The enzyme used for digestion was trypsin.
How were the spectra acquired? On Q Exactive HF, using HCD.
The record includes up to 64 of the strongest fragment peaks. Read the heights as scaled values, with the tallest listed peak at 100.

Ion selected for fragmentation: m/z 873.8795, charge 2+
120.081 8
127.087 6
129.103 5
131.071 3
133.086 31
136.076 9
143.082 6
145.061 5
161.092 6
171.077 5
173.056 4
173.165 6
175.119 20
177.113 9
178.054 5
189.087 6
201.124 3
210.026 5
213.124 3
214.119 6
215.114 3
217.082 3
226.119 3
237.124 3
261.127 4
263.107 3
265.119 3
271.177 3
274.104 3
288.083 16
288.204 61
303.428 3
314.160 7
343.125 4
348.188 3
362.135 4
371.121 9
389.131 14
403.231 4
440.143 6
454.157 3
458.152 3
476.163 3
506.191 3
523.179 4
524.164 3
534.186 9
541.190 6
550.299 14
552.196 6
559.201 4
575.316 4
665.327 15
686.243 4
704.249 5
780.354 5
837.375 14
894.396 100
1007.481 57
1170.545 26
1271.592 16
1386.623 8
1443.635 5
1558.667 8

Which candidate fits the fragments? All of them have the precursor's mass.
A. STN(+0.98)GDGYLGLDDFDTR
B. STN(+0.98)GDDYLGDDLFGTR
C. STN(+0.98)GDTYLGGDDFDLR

C, namely STN(+0.98)GDTYLGGDDFDLR. Matched b and y fragment ions: 7 for A, 7 for B and 16 for C.

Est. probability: 0.99
Identified fragments: 894.396 = y8, 288.204 = y2, 1007.481 = y9, 1170.545 = y10, 175.119 = y1, 1271.592 = y11, 288.083 = internal N(+0.98)GD, 665.327 = y5, 389.131 = internal TN(+0.98)GD, 550.299 = y4, 837.375 = y7, 136.076 = imm Y, 120.081 = imm F, 1558.667 = y14, 1386.623 = y12, 161.092 = a2, 189.087 = b2, 171.077 = b2-H2O, 780.354 = y6, 145.061 = internal N(+0.98)G-CO, 1443.635 = y13, 403.231 = y3, 173.056 = internal N(+0.98)G, 559.201 = b6-H2O, 343.125 = b4-H2O, 265.119 = internal TY, 458.152 = b5-H2O, 476.163 = b5, 217.082 = internal TN(+0.98), 274.104 = internal TN(+0.98)G, 271.177 = y2-NH3, 237.124 = internal TY-CO